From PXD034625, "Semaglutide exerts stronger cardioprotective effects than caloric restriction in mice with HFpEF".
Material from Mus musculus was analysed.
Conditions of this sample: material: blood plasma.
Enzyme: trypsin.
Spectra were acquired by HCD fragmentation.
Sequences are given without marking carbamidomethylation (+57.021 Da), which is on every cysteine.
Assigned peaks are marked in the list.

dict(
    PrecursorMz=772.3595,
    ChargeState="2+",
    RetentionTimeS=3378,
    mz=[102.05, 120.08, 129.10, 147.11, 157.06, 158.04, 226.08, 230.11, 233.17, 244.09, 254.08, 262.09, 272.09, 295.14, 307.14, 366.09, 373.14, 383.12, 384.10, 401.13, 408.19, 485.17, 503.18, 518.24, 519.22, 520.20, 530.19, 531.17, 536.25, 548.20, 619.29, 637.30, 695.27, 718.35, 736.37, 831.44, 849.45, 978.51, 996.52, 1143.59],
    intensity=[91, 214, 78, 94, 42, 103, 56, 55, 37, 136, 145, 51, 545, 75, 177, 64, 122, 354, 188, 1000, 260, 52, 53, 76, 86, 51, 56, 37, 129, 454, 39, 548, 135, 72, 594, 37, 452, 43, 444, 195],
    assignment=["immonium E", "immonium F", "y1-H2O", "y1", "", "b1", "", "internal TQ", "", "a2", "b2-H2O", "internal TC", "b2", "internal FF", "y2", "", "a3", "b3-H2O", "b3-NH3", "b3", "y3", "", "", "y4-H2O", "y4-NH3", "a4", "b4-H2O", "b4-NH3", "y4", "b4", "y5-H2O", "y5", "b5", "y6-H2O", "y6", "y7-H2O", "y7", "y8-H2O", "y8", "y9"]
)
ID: (fo)-ENEFFIVTQTCK - 90%
Mods: formylation on the N-terminus | Elemental formula: C68H102N16O23S | Calculated monoisotopic mass: 1542.7024 Da | Precursor error: +1.3 ppm | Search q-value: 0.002